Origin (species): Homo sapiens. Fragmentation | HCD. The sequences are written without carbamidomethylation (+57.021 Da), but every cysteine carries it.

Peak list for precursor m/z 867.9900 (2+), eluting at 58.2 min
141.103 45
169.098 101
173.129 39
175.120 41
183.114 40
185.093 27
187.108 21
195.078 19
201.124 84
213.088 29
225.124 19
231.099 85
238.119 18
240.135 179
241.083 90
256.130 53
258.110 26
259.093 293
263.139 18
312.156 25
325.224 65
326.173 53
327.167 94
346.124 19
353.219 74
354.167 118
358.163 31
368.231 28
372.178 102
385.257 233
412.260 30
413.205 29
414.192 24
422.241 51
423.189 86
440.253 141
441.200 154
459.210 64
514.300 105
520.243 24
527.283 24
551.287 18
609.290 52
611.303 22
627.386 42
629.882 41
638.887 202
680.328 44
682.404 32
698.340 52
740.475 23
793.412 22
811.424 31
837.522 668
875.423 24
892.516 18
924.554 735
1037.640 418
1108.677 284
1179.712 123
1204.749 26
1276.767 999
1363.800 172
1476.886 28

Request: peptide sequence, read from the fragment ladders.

The uncharged mass of the precursor at m/z 867.9900 (2+) is 1733.965 Da.

y ladder from the C-terminus, baseline water + proton = 19.018:
y1 175.120: +156.102 = R
y3 385.257: +210.137 = possibly L/I + P
y4 514.300: +129.043 = E
y5 627.386: +113.086 = L/I
y6 740.475: +113.089 = L/I
y7 837.522: +97.047 = P
y8 924.554: +87.032 = S
y9 1037.640: +113.086 = L/I
y10 1108.677: +71.037 = A
y11 1179.712: +71.035 = A
y12 1276.767: +97.055 = P
y13 1363.800: +87.033 = S
y14 1476.886: +113.086 = L/I
Subtract the last y ion from the whole peptide (MH+): 258.09 = possibly E + E

We read the b series from the N-terminus, starting from a proton (1.007):
b2 259.093: +258.086 = possibly E + E
b3 372.178: +113.085 = L/I
b4 459.210: +87.032 = S
b? 698.340: +239.130 = a stretch of undetermined residues
b? 811.424: +113.084 = L/I

That gives {258.086}LSPAALSPLLE{210.137}R; these steps do not settle the rest. Read L as L or I.

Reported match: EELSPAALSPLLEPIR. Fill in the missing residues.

258.086: EE, 258.085 by calculation
210.137: PI, 210.137 by calculation
Peptide mass: 1733.956 Da (calculated).

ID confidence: 99%
Assignments: int. PA-CO (141.103), int. PA (169.098), int. LS-CO (173.129), y1 (175.120), int. LS-H2O (183.114), int. SP (185.093), int. LS (201.124), a2 (231.099), int. SPA-H2O (238.119), int. PAA (240.135), b2-H2O (241.083), int. SPA (256.130), b2 (259.093), int. SPAA (327.167), int. PAAL (353.219), b3-H2O (354.167), y3-NH3 (368.231), b3 (372.178), y3 (385.257), int. PAALS (440.253), b4-H2O (441.200), b4 (459.210), y4 (514.300), b6-H2O (609.290), y5 (627.386), y12-H2O++ (629.882), y12++ (638.887), b7-H2O (680.328), y13++ (682.404), b7 (698.340), y6 (740.475), b8-H2O (793.412), b8 (811.424), y7 (837.522), y8 (924.554), y9 (1037.640), y10 (1108.677), y11 (1179.712), y12 (1276.767), y13 (1363.800), y14 (1476.886)